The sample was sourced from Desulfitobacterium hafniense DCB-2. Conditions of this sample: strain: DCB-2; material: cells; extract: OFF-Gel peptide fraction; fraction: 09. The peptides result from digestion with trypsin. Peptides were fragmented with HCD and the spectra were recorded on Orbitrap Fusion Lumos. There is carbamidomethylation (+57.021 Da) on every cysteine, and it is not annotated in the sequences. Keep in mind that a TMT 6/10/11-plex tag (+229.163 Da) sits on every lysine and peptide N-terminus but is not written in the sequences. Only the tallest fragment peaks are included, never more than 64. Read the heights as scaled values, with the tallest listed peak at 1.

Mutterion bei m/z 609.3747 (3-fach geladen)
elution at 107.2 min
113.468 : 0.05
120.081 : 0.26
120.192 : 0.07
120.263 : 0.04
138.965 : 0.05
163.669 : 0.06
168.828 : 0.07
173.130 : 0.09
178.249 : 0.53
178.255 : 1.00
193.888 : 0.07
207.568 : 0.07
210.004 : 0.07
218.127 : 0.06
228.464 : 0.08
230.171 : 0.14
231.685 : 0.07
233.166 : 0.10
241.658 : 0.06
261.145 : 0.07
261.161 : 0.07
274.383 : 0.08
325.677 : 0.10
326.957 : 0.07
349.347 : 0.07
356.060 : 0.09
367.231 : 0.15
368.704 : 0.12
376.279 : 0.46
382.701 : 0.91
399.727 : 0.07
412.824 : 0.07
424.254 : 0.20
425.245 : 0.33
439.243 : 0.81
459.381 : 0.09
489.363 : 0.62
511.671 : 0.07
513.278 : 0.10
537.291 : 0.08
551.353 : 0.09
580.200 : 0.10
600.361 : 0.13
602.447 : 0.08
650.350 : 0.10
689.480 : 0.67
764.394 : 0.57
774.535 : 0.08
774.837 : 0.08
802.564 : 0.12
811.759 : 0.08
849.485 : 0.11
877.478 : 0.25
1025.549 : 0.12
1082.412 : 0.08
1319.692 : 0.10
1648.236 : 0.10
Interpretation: HGPENLFISILK (0.99)
PTMs: only the fixed ones
Calculated monoisotopic mass: 1825.0867 Da
Error: +8.5 ppm
Matched intensity: 55%
Backbone bonds with an ion: 10 of 11
Taxon: Desulfitobacterium hafniense
Measured neutral mass: 1825.102 Da
Termini: one end was not made by the enzyme
Order not fixed by the main ion series: P3-E4
Peak labels: 376.279 y1; 489.363 y2; 602.447 y3; 689.480 y4; 802.564 y5; 367.231 b1; 424.254 b2; 650.350 b4; 325.677 b4^2; 764.394 b5; 382.701 b5^2; 877.478 b6; 439.243 b6^2; 849.485 a6; 233.166 LF-CO internal; 261.161 LF internal; 120.081 imm(F); 230.171 whole tag